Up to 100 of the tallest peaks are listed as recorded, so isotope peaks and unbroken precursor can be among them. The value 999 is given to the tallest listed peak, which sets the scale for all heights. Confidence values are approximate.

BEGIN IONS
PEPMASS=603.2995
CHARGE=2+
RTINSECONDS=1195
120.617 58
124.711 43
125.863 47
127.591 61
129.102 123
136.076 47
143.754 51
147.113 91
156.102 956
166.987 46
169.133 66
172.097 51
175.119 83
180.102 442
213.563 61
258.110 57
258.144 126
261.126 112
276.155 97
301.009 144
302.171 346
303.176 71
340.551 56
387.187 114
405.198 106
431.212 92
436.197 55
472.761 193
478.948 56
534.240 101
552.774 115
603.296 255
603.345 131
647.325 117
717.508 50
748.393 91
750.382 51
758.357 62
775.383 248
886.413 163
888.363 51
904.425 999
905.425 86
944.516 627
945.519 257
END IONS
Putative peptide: TK(lac)EQLEEEK
How sure: fairly confident
Calculated mass: 1204.5823 Da
Error: +1.8 ppm
Intensity explained: 46%
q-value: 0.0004
Order taken from the database: none
Assigned peaks:
y1-H2O: 129.102
y1: 147.113
internal EQ: 258.110
y2-H2O: 258.144
y2: 276.155
b2: 302.171
b2 isotope: 303.176
y3-H2O: 387.187
y3: 405.198
b3: 431.212
y4: 534.240
y8++: 552.774
precursor++: 603.296
y5: 647.325
y6-NH3: 758.357
y6: 775.383
y7-H2O: 886.413
y7: 904.425
y7 isotope: 905.425

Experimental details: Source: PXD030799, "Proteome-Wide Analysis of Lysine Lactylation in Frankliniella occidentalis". The sample was taken from Frankliniella sp. BIOUG14947-G11. The digestion used trypsin. MS/MS on Q Exactive HF, fragmentation by HCD.